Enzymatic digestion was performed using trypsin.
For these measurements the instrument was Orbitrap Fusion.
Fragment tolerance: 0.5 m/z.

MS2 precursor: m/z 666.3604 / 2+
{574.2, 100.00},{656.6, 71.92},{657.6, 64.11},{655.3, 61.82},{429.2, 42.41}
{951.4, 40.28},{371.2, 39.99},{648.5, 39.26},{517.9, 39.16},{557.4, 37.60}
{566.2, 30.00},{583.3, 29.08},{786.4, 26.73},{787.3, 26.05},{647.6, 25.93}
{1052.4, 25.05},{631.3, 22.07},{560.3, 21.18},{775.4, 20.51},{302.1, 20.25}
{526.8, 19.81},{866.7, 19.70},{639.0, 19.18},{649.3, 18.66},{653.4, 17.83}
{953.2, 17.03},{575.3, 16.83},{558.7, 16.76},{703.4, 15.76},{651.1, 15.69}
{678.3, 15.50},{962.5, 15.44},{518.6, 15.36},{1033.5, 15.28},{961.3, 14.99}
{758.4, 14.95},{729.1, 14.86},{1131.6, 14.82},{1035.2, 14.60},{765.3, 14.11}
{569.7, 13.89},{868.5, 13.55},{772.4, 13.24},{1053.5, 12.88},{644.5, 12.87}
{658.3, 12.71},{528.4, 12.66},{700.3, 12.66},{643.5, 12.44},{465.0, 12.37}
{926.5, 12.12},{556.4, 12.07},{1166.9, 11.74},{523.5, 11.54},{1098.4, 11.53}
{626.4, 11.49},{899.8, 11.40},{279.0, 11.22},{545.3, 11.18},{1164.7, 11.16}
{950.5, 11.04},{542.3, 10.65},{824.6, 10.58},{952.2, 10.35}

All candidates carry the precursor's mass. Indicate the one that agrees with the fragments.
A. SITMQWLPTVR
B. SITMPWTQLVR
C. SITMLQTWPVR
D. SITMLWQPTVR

C
Series b and y, matched ions: 4 for A, 4 for B, 10 for C and 5 for D.

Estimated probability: 99%
Peak assignments: [(371.2, "y3+"), (557.4, "y4+"), (658.3, "y5+"), (786.4, "y6+"), (1131.6, "y9+"), (566.2, "y9++"), (302.1, "b3+"), (775.4, "b7+"), (758.4, "b7-NH3+")]